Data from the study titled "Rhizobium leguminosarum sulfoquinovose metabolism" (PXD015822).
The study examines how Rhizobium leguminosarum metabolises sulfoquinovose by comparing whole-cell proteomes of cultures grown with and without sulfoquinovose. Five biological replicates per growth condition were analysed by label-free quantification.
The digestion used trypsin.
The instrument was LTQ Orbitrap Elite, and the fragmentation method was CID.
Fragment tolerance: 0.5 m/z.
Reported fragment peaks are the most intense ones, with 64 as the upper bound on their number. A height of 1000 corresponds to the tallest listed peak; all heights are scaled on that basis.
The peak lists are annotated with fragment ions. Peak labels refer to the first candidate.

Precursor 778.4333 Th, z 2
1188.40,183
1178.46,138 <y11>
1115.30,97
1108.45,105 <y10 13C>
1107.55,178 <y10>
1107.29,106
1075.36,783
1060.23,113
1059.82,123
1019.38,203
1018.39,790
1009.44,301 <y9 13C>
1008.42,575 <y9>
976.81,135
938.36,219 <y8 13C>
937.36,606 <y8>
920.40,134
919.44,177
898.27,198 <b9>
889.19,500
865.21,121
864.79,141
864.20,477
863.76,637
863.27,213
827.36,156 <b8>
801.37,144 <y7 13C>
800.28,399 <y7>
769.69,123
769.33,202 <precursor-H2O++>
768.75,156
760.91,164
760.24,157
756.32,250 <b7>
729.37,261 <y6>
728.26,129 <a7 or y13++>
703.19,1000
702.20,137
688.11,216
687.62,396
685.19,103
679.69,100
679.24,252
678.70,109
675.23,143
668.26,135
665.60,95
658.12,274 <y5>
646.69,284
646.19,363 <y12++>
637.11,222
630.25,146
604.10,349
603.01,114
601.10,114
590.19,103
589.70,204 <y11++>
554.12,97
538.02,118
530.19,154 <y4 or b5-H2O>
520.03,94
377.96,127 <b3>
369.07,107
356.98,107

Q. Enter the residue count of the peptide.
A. Residues: 14.

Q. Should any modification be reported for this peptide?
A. None to report.

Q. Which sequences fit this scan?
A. TYLAVAHAAQLLER (0.99)